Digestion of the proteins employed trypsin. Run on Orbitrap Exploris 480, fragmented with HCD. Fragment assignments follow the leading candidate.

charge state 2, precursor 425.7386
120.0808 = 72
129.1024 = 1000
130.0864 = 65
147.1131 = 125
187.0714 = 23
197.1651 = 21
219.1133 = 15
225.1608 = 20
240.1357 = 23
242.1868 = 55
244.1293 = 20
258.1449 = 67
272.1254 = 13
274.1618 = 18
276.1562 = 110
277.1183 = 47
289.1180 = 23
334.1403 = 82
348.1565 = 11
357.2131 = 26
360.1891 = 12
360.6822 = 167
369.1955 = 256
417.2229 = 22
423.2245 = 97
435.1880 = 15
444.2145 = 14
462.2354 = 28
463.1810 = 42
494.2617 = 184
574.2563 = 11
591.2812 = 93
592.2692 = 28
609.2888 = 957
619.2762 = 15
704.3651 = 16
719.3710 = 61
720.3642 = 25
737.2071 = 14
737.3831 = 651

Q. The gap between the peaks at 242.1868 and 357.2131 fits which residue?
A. The residue mass of aspartate (D) is 115.0269, which matches the gap of 115.0263.

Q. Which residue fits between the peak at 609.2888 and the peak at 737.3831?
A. Taking the difference yields 128.0943, in agreement with lysine (K), residue mass 128.0950.

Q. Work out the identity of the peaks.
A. y1 (147.1131), y2 (276.1562), y3 (423.2245), y4 (494.2617), y5 (609.2888), y6 (737.3831), y6++ (369.1955), b2 (242.1868), b3 (357.2131), b6 (704.3651), y1-H2O (129.1024), y1-NH3 (130.0864), y2-H2O (258.1449), y5-H2O (591.2812), y6-H2O (719.3710), y6-NH3 (720.3642), y6-H2O++ (360.1891), y6-NH3++ (360.6822), b2-NH3 (225.1608), precursor-NH3++ (417.2229), int(DA) (187.0714), int(AF) (219.1133), int(KD) (244.1293), int(FE) (277.1183), int(DAF) (334.1403), int(AFE) (348.1565), int(KDAF) (462.2354), int(DAFE) (463.1810), Imm-F (120.0808)

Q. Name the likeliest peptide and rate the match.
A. IKDAFEK
Reliability: 99%

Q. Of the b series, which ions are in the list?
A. b2, b3 and b6.

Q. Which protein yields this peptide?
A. Type A flavoprotein (MMP1134, Q6LY57, Methanococcus maripaludis), residues 64 to 70 (shared; other genes: 1).

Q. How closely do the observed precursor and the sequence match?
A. The error is +3.6 ppm, given a calculated m/z of 425.7371.